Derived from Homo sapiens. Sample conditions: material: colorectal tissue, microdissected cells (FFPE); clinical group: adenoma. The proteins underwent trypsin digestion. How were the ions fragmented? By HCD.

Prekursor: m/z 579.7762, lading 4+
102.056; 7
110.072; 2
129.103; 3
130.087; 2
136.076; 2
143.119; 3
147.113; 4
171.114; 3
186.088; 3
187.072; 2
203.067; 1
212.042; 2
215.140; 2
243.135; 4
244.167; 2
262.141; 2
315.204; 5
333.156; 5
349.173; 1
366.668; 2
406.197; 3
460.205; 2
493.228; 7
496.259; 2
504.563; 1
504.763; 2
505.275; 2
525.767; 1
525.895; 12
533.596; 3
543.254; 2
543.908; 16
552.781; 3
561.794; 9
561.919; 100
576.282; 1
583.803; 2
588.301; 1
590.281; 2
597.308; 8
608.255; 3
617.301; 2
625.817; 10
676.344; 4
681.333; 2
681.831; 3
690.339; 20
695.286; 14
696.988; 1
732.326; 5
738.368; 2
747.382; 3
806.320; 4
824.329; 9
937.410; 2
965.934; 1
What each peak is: immonium E at 102.06 | immonium H at 110.07 | y_1-H2O at 129.10 | y_1-NH3 at 130.09 | y_1 at 147.11 | y_2 at 262.14 | y_3 at 349.17 | y_4 at 406.20 | y_9-H2O++ at 460.21 | y_5 at 493.23 | b_9++ at 504.76 | b_10-H2O++ at 552.78 | b_10++ at 561.79 | b_11-H2O++ at 588.30 | b_11++ at 597.31 | y_6 at 608.26 | b_12-NH3++ at 617.30 | b_12++ at 625.82 | b_13-H2O++ at 681.33 | b_13-NH3++ at 681.83 | b_13++ at 690.34 | y_7 at 695.29 | b_14-NH3++ at 738.37 | y_8-H2O at 806.32 | y_8 at 824.33 | y_9 at 937.41
Potential peptides:
* ISHQRDGLTNAGELESDSGSDK (confidence 99%)
Elemental formula: C92H150N30O40
Theoretical neutral mass: 2315.0626 Da
Precursor error: +5.7 ppm
Explained intensity: 39%
Cleavages seen: 13 of 21
Species: Homo sapiens
Residues the ladder does not order: I1-T9